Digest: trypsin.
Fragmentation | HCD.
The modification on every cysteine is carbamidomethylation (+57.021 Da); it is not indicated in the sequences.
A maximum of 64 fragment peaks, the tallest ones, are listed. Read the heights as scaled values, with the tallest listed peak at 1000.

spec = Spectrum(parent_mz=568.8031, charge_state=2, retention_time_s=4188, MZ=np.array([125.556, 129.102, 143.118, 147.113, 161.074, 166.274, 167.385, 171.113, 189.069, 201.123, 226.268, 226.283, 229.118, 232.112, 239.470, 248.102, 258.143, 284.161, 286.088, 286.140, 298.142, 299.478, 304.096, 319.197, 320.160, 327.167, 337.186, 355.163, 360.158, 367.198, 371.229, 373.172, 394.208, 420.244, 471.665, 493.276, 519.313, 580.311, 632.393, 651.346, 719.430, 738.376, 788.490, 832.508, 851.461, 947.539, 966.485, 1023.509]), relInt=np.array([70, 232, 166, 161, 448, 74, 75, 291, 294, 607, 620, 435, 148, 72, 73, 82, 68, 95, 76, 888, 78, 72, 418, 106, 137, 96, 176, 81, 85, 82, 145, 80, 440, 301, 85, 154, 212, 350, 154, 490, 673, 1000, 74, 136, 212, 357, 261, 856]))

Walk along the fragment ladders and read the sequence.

The neutral mass of the precursor (m/z 568.8031, 2+) is 1135.592 Da.

The y ladder begins at 19.018 (water plus a proton) and is read from the C-terminus:
y1 147.113: +128.095 = K
y2 337.186: +190.073 = W(+3.99)
y3 394.208: +57.022 = G
y4 493.276: +99.068 = V
y5 580.311: +87.035 = S
y6 651.346: +71.035 = A
y7 738.376: +87.030 = S
y8 851.461: +113.085 = L/I
y9 966.485: +115.024 = D
y10 1023.509: +57.024 = G
Last y -> MH+ (whole peptide): 113.09 = L/I

Here is the b series, read from the N-terminus and starting from a proton (1.007):
b2 171.113: +170.106 = a gap, perhaps A + V, or G + L/I
b3 286.140: +115.027 = D

The assignment is LGDLSASVGW(+3.99)K, and calculation gives its mass as 1135.587 Da. Caveat: nothing in these steps tells L from I.

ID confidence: 90%
Labelled peaks:
147.11,y1
337.19,y2
394.21,y3
493.28,y4
580.31,y5
651.35,y6
738.38,y7
851.46,y8
966.49,y9
1023.51,y10
171.11,b2
286.14,b3
129.10,y1-H2O
320.16,y2-NH3
143.12,a2
258.14,a3
201.12,int LS
229.12,int DL
248.10,int GW(+3.99)
373.17,int GDLS